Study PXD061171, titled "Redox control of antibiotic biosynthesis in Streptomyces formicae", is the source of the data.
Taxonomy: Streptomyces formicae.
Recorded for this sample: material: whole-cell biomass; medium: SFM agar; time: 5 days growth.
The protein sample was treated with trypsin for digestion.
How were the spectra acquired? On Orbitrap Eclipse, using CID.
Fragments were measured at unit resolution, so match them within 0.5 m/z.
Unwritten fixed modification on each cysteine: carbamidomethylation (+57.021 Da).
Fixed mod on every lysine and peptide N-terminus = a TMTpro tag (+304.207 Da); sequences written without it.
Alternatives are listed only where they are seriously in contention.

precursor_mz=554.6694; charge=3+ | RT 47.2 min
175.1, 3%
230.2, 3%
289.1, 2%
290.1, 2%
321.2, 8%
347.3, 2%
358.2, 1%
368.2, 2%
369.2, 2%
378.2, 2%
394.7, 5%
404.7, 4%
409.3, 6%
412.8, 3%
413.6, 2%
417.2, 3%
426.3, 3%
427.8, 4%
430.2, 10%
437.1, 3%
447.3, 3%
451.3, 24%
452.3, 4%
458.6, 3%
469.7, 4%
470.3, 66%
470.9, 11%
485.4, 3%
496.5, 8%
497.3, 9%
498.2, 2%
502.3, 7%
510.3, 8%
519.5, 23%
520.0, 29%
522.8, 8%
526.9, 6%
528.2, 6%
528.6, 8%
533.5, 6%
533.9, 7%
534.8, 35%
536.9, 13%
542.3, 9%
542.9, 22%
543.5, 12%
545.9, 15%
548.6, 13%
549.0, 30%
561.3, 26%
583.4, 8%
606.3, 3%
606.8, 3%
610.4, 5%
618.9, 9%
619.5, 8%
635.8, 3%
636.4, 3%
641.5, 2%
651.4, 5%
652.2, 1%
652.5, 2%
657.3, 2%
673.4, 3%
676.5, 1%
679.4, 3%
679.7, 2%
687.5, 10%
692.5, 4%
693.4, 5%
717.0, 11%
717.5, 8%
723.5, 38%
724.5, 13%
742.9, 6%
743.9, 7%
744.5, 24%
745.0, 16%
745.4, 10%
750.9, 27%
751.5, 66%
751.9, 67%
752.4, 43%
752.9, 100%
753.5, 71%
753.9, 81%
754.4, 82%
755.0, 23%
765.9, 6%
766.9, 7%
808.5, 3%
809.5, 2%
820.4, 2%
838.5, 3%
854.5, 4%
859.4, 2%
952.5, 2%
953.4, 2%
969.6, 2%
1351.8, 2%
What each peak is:
175.1 y1 +R
426.3 y3 +HN
497.3 y4 +A
610.4 y5 +L
723.5 y6 +L
838.5 y7 +D
635.8 y8 2+ +K
412.8 b2 2+ +SK
470.3 b3 2+ +D
526.9 b4 2+ +L
583.4 b5 2+ +L
618.9 b6 2+ +A
687.5 b7 2+ +H
744.5 b8 2+ +N
409.3 y3-NH3
549.0 p-H2O 3+
498.2 y4 M+1
724.5 y6 M+1
Candidates, best first:
- SKDLLAHNR [0.90]
Modified residues: only the fixed ones; Monoisotopic mass: 1660.9870 Da; Explained intensity: 18%; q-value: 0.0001; Source protein: Peptidase M14 domain-containing protein (KY5_2482, A0A291Q6T9); Species: Streptomyces formicae; Precursor neutral mass: 1660.986 Da; Residues whose order the peaks leave open: none